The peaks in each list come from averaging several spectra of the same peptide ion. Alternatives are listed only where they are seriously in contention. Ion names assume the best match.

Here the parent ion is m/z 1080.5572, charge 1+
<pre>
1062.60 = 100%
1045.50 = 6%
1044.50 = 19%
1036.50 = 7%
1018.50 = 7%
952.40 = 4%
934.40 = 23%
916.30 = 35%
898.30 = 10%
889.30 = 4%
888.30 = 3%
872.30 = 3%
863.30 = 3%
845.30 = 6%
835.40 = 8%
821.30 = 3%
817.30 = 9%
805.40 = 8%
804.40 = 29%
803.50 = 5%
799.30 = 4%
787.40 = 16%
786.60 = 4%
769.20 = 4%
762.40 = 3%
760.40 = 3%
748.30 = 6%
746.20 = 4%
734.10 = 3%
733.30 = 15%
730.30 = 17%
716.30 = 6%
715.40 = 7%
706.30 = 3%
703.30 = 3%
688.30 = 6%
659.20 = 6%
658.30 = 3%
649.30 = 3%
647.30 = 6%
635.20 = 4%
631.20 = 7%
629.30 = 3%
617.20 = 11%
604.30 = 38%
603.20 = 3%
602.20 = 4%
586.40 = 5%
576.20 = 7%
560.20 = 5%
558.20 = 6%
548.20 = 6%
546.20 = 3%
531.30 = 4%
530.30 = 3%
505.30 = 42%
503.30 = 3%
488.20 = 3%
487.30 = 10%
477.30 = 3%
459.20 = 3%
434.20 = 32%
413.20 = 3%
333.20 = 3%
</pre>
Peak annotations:
434.20,y4+
487.30,y5-H2O+
488.20,y5-H2O+ isotope
505.30,y5+
604.30,y6+
730.30,b7-H2O+
733.30,y7+
787.40,b8-H2O+
804.40,y8+
916.30,b9-H2O+
934.40,b9+
1062.60,precursor-H2O+
Leading candidate: YLAEVATGEK
Confidence: 0.99
Elemental formula: C48H77N11O17
Theoretical neutral mass: 1079.5499 Da
Intensity explained: 58%
Bonds covered: 6 of 9
Protein match: 14-3-3 protein gamma (Ywhag, P61983)
Protein positions: 133-142
Species: Rattus norvegicus

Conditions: The sample was sourced from Rattus norvegicus. The experiment used CID for fragmentation. Low-resolution MS/MS; allow 0.5 m/z on fragment masses.